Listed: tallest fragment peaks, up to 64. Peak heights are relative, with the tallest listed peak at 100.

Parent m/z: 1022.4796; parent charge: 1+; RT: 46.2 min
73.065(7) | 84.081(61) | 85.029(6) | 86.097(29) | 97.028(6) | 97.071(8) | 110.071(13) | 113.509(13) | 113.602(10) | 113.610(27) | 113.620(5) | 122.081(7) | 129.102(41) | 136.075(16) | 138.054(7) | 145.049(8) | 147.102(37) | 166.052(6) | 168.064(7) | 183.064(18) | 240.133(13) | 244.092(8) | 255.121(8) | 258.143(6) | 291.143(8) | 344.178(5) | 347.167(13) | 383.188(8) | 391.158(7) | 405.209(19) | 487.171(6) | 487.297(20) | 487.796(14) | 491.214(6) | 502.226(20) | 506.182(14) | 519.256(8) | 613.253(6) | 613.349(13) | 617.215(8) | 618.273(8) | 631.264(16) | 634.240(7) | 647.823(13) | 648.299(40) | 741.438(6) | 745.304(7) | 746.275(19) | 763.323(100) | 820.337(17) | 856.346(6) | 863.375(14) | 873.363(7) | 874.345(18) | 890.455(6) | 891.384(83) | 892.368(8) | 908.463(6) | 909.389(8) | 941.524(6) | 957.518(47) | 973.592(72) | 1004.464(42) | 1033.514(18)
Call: KEFNEDGAL
How sure: almost certain, 99%
Modified residues: none | Chemical formula: C44H67N11O17 | Calculated mass: 1021.4716 Da | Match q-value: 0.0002 | From protein: Heterogeneous nuclear ribonucleoprotein Q (SYNCRIP, O60506) | Position in protein: 66-74 | Protein's organism: Homo sapiens
Assigned peaks:
73.065(7) <?> | 84.081(61) <immonium K-NH3> | 85.029(6) <?> | 86.097(29) <immonium L/I> | 97.028(6) <?> | 97.071(8) <?> | 110.071(13) <?> | 113.509(13) <?> | 113.602(10) <?> | 113.610(27) <?> | 113.620(5) <?> | 122.081(7) <?> | 129.102(41) <?> | 136.075(16) <?> | 138.054(7) <?> | 145.049(8) <?> | 147.102(37) <?> | 166.052(6) <?> | 168.064(7) <?> | 183.064(18) <?> | 240.133(13) <?> | 244.092(8) <DGA internal> | 255.121(8) <?> | 258.143(6) <b2> | 291.143(8) <?> | 344.178(5) <?> | 347.167(13) <?> | 383.188(8) <?> | 391.158(7) <EFN internal> | 405.209(19) <b3> | 487.171(6) <?> | 487.297(20) <?> | 487.796(14) <?> | 491.214(6) <?> | 502.226(20) <b4-NH3> | 506.182(14) <?> | 519.256(8) <b4> | 613.253(6) <?> | 613.349(13) <?> | 617.215(8) <?> | 618.273(8) <y6> | 631.264(16) <b5-NH3> | 634.240(7) <?> | 647.823(13) <?> | 648.299(40) <b5> | 741.438(6) <?> | 745.304(7) <b6-H2O> | 746.275(19) <?> | 763.323(100) <b6> | 820.337(17) <b7> | 856.346(6) <?> | 863.375(14) <?> | 873.363(7) <b8-H2O> | 874.345(18) <b8-NH3> | 890.455(6) <?> | 891.384(83) <b8> | 892.368(8) <?> | 908.463(6) <?> | 909.389(8) <?> | 941.524(6) <?> | 957.518(47) <?> | 973.592(72) <?> | 1004.464(42) <parent-H2O> | 1033.514(18) <?>

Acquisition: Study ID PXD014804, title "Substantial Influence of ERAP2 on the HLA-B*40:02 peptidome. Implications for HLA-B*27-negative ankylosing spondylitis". organism=Homo sapiens. Recorded for this sample: strain: HMy2.C1R transfected with HLA-B*40:02; material: B lymphoblastoid cells; extract: HLA class I-bound peptides (W6/32 immunoaffinity, acid elution). Peptides analyzed as is, no protease digest. The peptide ions were fragmented by HCD; the mass spectrometer was Q Exactive.